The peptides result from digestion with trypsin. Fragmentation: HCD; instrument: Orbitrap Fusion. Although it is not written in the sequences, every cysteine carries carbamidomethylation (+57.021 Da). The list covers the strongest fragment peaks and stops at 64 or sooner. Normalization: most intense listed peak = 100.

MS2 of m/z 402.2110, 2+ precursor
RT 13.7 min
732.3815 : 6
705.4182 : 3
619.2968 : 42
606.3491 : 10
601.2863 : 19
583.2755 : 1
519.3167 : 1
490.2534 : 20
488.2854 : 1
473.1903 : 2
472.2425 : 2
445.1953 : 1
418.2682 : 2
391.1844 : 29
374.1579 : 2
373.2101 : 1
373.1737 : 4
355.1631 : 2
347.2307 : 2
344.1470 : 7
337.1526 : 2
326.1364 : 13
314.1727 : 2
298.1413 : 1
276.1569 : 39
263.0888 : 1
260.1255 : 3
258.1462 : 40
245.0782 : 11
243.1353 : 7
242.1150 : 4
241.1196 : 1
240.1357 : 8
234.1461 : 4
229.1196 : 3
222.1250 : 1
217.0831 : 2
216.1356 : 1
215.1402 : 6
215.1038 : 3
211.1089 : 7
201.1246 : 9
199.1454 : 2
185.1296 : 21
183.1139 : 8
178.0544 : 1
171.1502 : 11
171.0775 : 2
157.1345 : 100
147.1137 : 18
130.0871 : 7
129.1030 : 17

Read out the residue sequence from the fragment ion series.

Precursor m/z 402.2110 at 2+ works out to 802.407 Da neutral mass.

Series: y; read from: C-terminus; start: water plus a proton (19.018):
y1 147.1137: +128.0959 = K
y2 276.1569: +129.0432 = E
y3 391.1844: +115.0275 = D
y4 490.2534: +99.0690 = V
y5 619.2968: +129.0434 = E
y6 732.3815: +113.0847 = L/I
Taking the last y ion from MH+ leaves 71.03 = A

b ions read from the N-terminal end; the starting point is a proton (1.007):
b2 185.1296: +184.1223 = tentatively A + L/I, order unknown
b3 314.1727: +129.0431 = E

Matched to ALEVDEK, 802.407 Da calc. These steps cannot tell L from I.

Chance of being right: 99%
Fragment annotation: 157.1345 -> a2, 619.2968 -> y5, 258.1462 -> y2-H2O, 276.1569 -> y2, 391.1844 -> y3, 185.1296 -> b2, 490.2534 -> y4, 601.2863 -> y5-H2O, 147.1137 -> y1, 129.1030 -> y1-H2O, 326.1364 -> internal EVD-H2O, 245.0782 -> internal DE, 201.1246 -> internal EV-CO, 211.1089 -> internal EV-H2O, 243.1353 -> internal LE, 130.0871 -> y1-NH3, 344.1470 -> internal EVD, 732.3815 -> y6, 215.1402 -> internal LE-CO, 373.1737 -> y3-H2O, 215.1038 -> internal VD, 229.1196 -> internal EV, 217.0831 -> internal DE-CO, 473.1903 -> internal EVDE, 314.1727 -> b3, 472.2425 -> y4-H2O, 374.1579 -> y3-NH3